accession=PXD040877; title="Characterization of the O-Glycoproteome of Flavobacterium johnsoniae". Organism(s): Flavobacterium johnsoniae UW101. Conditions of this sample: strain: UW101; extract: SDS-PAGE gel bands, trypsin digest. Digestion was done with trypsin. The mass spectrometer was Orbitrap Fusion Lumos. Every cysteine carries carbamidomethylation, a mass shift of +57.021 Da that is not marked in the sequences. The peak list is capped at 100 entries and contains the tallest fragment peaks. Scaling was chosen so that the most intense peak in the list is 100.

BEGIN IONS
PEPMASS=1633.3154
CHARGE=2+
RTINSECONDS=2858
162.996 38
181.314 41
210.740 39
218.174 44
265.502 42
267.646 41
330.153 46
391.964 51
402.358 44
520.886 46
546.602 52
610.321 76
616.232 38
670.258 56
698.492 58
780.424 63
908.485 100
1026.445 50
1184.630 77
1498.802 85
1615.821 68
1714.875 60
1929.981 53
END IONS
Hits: {"YNGDVSSLASPFVTLTDSNILYGAGIGYDKK": "toss-up"}
Peak labels:
y5 610.321
y7 780.424
y9 908.485
y11 1184.630
y14 1498.802
y16 1714.875